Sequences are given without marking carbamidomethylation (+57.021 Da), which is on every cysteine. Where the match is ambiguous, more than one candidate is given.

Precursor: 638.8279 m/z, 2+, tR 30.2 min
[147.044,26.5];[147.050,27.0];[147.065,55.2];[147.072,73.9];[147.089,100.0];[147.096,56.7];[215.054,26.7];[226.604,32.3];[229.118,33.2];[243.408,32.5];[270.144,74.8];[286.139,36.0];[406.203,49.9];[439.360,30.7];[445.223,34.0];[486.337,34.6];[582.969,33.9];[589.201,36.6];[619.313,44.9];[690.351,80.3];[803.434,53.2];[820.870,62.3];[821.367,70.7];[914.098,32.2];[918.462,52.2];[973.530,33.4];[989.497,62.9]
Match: STVADLANVSGSR (99%)
Mods: none
Chemical formula: C51H89N17O21
Calculated mass: 1275.6419 Da
Backbone bonds with an ion: 6 of 12
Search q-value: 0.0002
Peak labels: 690.35: y7; 270.14: b3-H2O; 989.50: y10; 803.43: y8; 918.46: y9; 406.20: y4; 619.31: y6; 286.14: VAD internal

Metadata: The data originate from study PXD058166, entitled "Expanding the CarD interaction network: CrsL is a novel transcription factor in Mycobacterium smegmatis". The analysed material came from Mycolicibacterium smegmatis. Sample conditions: material: cells; genotype: wild type (untagged); time: stationary phase (24 h); medium: Middlebrook 7H9 with 0.2% glycerol and 0.05% Tween 80; extract: anti-FLAG immunoprecipitation eluate. The digest was prepared with trypsin. The peptide ions were fragmented by HCD; the mass spectrometer was Orbitrap Fusion Lumos.